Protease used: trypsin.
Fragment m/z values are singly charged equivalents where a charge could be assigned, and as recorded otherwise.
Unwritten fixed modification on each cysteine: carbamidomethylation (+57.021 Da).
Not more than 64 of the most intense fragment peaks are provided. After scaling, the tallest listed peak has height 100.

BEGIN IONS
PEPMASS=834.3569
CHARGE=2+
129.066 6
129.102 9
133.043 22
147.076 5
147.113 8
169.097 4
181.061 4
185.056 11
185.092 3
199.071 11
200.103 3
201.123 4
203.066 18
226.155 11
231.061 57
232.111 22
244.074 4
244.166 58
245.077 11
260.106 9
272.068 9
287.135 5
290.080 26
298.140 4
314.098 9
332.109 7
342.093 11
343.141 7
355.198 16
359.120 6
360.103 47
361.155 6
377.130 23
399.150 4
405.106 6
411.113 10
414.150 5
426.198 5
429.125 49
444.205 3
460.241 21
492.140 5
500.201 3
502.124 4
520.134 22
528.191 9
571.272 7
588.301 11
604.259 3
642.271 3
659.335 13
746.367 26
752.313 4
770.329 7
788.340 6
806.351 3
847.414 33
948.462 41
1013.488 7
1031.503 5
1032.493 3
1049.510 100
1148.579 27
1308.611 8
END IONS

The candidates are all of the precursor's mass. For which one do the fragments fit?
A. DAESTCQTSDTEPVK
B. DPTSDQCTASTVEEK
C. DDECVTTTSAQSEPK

C
b and y ion matches: 1 for A, 1 for B and 14 for C.

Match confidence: very high, 99%
Peak identities:
  129.102 y1-H2O
  133.043 imm(C(cam))
  147.113 y1
  200.103 internal-AQ
  201.123 internal-VT
  203.066 a2
  226.155 y2-H2O
  231.061 b2
  232.111 internal-CV-CO
  244.166 y2
  245.077 internal-DE
  260.106 internal-CV
  272.068 internal-EC-H2O
  287.135 internal-SAQ
  290.080 internal-EC
  332.109 a3
  342.093 b3-H2O
  343.141 internal-CVT-H2O
  355.198 y3-H2O
  360.103 b3
  361.155 internal-CVT
  405.106 internal-DEC
  460.241 y4
  492.140 a4
  502.124 b4-H2O
  520.134 b4
  571.272 y5-NH3
  588.301 y5
  659.335 y6
  746.367 y7
  847.414 y8
  948.462 y9
  1031.503 y10-H2O
  1032.493 y10-NH3
  1049.510 y10
  1148.579 y11
  1308.611 y12